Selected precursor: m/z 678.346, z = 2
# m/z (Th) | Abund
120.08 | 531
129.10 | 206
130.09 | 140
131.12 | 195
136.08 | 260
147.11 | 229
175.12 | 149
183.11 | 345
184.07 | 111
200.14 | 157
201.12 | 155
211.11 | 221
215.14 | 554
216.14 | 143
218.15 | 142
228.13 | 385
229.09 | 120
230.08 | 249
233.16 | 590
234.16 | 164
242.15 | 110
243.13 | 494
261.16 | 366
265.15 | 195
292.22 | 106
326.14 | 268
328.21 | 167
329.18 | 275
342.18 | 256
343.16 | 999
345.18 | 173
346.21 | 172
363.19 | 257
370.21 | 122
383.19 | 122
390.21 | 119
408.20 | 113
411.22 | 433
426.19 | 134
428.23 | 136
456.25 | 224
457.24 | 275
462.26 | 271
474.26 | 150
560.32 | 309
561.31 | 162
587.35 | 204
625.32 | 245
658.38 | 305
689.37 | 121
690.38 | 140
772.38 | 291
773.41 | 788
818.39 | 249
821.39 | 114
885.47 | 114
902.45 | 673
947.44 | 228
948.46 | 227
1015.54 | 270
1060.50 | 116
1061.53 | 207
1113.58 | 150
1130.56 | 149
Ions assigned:
immonium F: 120.08
y1-H2O: 129.10
y1-NH3: 130.09
immonium Y: 136.08
y1: 147.11
a2: 215.14
b2: 243.13
a3: 329.18
internal-NNL: 342.18
y3-H2O: 345.18
y3: 363.19
y4: 462.26
y5: 625.32
y6: 772.38
y7: 885.47
Plausible peptides:
1. IENNLFYVESK, probability 0.99
Modified residues: none; Formula: C62H94N14O20; Bonds covered: 7 of 10; From protein: Alpha-galactosidase (aga, A0A0H2ZLX3); Location: 5-15

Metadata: The study covers Streptococcus pneumoniae TIGR4 and Streptococcus pneumoniae D39. Peptides were produced with trypsin as the protease. Instrument = Q Exactive HF.